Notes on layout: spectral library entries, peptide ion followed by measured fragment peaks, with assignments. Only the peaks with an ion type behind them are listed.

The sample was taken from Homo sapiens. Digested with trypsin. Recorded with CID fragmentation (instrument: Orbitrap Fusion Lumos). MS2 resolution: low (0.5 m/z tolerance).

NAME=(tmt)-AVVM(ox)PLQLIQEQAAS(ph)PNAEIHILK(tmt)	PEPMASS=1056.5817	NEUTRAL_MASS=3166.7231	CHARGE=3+
|MZ|norm. int. %|Annotation|
|-----|-----|-----|
|376.3|16|y1|
|489.3|28|y2|
|602.3|16|y3|
|632.4|27|y9(2+)|
|646.3|16|b4|
|667.0|13|y10-98(2+)|
|702.5|21|y11-98(2+)|
|739.3|32|y4|
|866.6|13|y14-98(2+)|
|984.4|19|b7|
|1035.7|100|y16(2+)|
|1094.1|14|b18(2+)|
|1210.7|16|b9|
|1263.6|25|y9|
|1335.1|15|y21(2+)|
|1338.7|16|b10|
|1348.2|26|b23-98(2+)|
|1403.8|16|y11-98|
|1404.7|17|y11-98 13C|
|1430.6|13|y10|
|1806.8|12|b15-98|
P(correct): 0.99

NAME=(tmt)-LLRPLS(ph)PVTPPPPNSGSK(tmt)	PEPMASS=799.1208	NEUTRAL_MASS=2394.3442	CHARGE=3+
|MZ|norm. int. %|Annotation|
|-----|-----|-----|
|376.2|4|y1|
|446.3|32|b6-98(2+) or y2-17|
|458.3|25|y7(2+)|
|506.9|20|y8(2+)|
|555.4|92|y9(2+)|
|593.4|11|b8(2+)|
|595.0|15|b9-98(2+)|
|634.8|100|b9-18(2+)|
|692.0|8|b11-98(2+)|
|704.0|15|y12(2+)|
|915.4|19|y7|
|1012.7|26|y8|
|1109.8|65|y9|
P(correct): 0.99

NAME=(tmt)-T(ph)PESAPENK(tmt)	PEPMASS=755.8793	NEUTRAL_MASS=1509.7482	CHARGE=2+
|MZ|norm. int. %|Annotation|
|-----|-----|-----|
|411.1|33|b1|
|490.3|7|y2|
|539.2|1|b3-98|
|626.3|2|b4-98|
|637.2|7|b3|
|716.1|59|y4|
|746.9|42|parent-18(2+)|
|777.2|8|b5-18|
|787.3|8|y5|
|788.5|1|y5 13C|
|795.2|2|b5|
|874.4|12|y6|
|923.4|2|b7-98|
|1003.4|2|y7|
|1082.5|10|y8-18|
|1100.5|100|y8|
|1135.4|1|b8|
P(correct): 0.99

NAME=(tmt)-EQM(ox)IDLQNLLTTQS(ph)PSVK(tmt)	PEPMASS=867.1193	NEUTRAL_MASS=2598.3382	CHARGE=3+
|MZ|norm. int. %|Annotation|
|-----|-----|-----|
|376.2|52|y1|
|562.3|14|y3|
|578.8|18|y8(2+)|
|635.4|47|y9(2+)|
|659.3|87|y4|
|660.2|28|y4 13C|
|665.7|100|b9(2+)|
|722.5|60|b10(2+)|
|728.4|14|y5-98|
|749.3|46|y11(2+)|
|764.1|23|y12-98(2+) or b11-18(2+)|
|773.0|45|b11(2+)|
|812.9|17|y12(2+)|
|826.3|17|y5|
|844.5|13|b5-18|
|921.9|45|b14-98(2+)|
|936.4|29|y6-18|
|937.3|12|y6-18 13C|
|971.1|24|b14(2+)|
|1156.5|23|y8|
|1330.6|12|b9|
|1331.6|12|b9 13C|
|1443.7|22|b10|
|1444.7|20|b10 13C|
P(correct): 0.98